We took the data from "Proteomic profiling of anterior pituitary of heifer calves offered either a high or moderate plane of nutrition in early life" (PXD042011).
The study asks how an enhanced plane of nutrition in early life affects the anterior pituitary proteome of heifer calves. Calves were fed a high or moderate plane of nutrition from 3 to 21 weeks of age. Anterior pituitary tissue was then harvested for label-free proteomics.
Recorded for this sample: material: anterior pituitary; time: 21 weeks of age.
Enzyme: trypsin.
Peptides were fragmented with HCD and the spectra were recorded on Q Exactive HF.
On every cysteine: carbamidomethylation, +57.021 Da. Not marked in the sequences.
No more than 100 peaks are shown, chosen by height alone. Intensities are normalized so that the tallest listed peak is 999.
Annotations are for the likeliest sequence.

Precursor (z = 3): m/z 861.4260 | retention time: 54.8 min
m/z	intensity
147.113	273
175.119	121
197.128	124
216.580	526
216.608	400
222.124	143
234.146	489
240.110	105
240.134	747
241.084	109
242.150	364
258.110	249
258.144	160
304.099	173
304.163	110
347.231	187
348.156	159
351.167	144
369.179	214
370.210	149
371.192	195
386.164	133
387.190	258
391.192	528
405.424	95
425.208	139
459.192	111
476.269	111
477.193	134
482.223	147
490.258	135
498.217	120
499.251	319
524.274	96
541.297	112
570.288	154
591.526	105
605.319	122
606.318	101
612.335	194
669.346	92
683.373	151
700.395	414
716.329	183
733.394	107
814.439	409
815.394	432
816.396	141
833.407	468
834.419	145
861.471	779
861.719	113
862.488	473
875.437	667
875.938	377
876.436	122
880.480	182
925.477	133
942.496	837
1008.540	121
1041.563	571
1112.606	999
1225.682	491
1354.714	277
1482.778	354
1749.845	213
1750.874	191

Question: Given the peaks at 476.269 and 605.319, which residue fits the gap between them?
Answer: The separation is 129.050, consistent with glutamate (E) at residue mass 129.043.

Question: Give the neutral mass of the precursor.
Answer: The expression (m/z − 1.00728) × 3 evaluates to 2581.256 Da.

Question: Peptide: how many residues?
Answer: Residues: 22.

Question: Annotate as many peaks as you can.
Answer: 147.113: y1 | 234.146: y2 | 347.231: y3 | 476.269: y4 | 605.319: y5 | 880.480: y7 | 1008.540: y8 | 1749.845: y15 | 875.437: y15++ | 258.144: b2 | 387.190: b3 | 833.407: b7 | 240.134: b2-H2O | 369.179: b3-H2O | 498.217: b4-H2O | 716.329: b6-H2O | 815.394: b7-H2O | 348.156: internal-EFA | 816.396: b7-H2O iso1 | 875.938: y15++ iso1 | 876.436: y15++ iso2

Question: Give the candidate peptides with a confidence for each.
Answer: EKEEFAVPENSSVQQFKEEISK
Chance of being right: 0.99

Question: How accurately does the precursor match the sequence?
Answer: By calculation the m/z is 861.4255, which means an error of +0.5 ppm.